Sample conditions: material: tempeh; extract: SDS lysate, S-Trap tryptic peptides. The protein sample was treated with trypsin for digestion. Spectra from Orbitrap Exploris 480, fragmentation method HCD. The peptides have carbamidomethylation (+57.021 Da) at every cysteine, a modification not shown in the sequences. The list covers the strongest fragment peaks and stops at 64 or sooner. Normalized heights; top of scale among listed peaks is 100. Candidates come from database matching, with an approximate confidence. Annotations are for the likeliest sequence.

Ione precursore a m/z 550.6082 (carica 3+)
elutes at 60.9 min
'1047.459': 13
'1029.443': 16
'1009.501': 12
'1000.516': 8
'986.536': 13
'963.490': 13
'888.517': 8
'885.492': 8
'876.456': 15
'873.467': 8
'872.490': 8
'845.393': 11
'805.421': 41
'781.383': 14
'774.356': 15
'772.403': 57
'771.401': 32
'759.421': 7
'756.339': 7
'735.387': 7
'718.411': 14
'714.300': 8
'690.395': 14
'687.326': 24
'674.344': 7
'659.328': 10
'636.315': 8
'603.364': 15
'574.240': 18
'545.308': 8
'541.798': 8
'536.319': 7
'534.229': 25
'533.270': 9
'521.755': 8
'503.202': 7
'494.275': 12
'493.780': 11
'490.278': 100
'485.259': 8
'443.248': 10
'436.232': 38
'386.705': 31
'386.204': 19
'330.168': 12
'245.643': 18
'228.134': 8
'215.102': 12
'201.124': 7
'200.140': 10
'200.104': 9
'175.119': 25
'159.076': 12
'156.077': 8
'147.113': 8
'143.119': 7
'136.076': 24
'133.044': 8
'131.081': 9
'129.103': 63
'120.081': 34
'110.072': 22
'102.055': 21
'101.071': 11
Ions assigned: 175.119 = y1+ | 490.278 = y4+ | 245.643 = y4++ | 603.364 = y5+ | 690.395 = y6+ | 805.421 = y7+ | 876.456 = y8+ | 963.490 = y9+ | 503.202 = b4+ | 574.240 = b5+ | 687.326 = b6+ | 774.356 = b7+ | 845.393 = b8+ | 1047.459 = b10+ | 781.383 = y14-NH3++ | 1029.443 = b10-H2O+ | 659.328 = a6+ | 120.081 = imm(F) | 133.044 = imm(C(cam))
Possible peptides:
1) ACRDAISAN(+0.98)SIPAFR - high, 99%
Modified residues: deamidation on N9 | Elemental formula: C69H112N22O23S | Calculated monoisotopic mass: 1648.7991 Da | Mass error: +2.2 ppm | Explained intensity: 38% | Bonds covered: 9 of 14 | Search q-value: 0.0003 | Measured neutral mass: 1648.803 Da | Order not fixed by the main ion series: A1-D4, P12-F14